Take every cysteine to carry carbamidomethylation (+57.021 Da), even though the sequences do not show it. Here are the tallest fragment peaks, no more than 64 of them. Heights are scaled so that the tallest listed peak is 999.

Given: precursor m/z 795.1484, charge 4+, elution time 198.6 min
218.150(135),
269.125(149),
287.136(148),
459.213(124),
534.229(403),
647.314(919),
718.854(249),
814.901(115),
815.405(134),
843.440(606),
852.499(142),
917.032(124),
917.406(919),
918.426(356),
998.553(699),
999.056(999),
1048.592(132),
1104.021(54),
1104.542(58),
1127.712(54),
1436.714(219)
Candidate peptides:
1. DRFDIPVKDADLENLPFFKPEEGSAEAK	90%
Modifications: none; Elemental formula: C143H217N35O47; Monoisotopic mass: 3176.5666 Da; Intensity explained: 58%; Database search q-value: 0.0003; Measured neutral mass: 3176.564 Da; Residues the ladder does not order: D1-D4, P6-V7, D9-N14, P16-K19, P20-E26, A27-K28
Marked peaks:
| m/z | ion |
|---|---|
| 218.15 | y2 |
| 459.21 | y9²⁺ |
| 534.23 | b4 |
| 647.31 | b5 |
| 718.85 | y13²⁺ |
| 814.90 | b14²⁺ |
| 815.41 | b14²⁺+i |
| 843.44 | b7 |
| 917.41 | y9 |
| 1104.02 | y20²⁺ |
| 1436.71 | y13 |

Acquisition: The sample analysed here came from Pseudomonas putida KT2440. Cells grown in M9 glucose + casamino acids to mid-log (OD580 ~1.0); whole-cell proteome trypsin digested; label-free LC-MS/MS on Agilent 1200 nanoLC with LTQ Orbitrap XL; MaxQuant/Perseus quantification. The sample: strain: PaW85 (KT2440 isogenic); material: whole cells; genotype: truA deletion; medium: M9 glucose + casamino acids; time: mid-log phase. Proteins were proteolysed with trypsin. Run on LTQ Orbitrap XL.